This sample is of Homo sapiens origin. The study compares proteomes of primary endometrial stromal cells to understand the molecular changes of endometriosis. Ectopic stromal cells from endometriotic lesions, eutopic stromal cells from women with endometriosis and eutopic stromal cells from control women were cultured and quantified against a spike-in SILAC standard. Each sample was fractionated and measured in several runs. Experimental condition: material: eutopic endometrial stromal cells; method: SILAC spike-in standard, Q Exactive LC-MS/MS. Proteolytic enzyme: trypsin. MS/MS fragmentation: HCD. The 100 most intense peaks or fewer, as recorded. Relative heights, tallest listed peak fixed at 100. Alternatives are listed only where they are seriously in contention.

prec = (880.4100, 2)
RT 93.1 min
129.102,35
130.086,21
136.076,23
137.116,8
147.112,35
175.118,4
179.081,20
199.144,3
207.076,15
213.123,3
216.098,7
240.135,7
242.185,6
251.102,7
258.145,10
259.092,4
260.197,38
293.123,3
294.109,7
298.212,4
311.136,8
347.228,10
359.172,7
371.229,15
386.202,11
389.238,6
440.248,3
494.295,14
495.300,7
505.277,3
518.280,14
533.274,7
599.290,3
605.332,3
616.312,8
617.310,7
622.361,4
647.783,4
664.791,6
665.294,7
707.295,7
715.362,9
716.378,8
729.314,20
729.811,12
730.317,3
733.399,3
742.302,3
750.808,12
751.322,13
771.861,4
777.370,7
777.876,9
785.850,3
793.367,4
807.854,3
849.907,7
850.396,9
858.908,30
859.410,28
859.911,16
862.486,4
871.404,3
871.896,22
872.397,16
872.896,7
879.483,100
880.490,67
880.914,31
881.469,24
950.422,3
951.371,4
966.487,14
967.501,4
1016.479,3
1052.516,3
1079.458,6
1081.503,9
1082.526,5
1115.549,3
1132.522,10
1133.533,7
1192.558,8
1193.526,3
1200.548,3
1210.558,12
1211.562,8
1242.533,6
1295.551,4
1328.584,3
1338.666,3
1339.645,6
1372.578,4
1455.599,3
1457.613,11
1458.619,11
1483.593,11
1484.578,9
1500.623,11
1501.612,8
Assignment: (+43.01)-YSQKEDRYEEEIK
Estimated confidence: 99%
Source protein: Tropomyosin alpha-1 chain (TPM1, P09493)
Taxon: Homo sapiens
Precursor neutral mass: 1758.805 Da
Order taken from the database: Q3-K4, Y8-E9
Labelled peaks: [(260.197, "y2"), (129.102, "y1-H2O"), (147.112, "y1"), (136.076, "Y immonium"), (871.896, "precursor-NH3++"), (130.086, "y1-NH3"), (179.081, "a1"), (872.397, "precursor-NH3++ isotope"), (371.229, "y3-H2O"), (207.076, "b1"), (518.280, "y4"), (966.487, "y7"), (1210.558, "y9"), (750.808, "b11++"), (386.202, "QKE internal"), (1483.593, "b11-NH3"), (1500.623, "b11"), (258.145, "KE internal"), (1081.503, "y8"), (777.876, "y12++ isotope"), (1192.558, "y9-H2O"), (1211.562, "y9 isotope"), (872.896, "precursor-NH3++ 2nd isotope"), (216.098, "SQ internal"), (294.109, "b2"), (240.135, "KE-H2O internal"), (777.370, "y12++"), (242.185, "y2-H2O"), (389.238, "y3"), (1242.533, "b9"), (259.092, "EE internal"), (793.367, "y6-NH3"), (1193.526, "y9-NH3"), (871.404, "precursor-H2O++"), (742.302, "b11-NH3++"), (950.422, "b7")]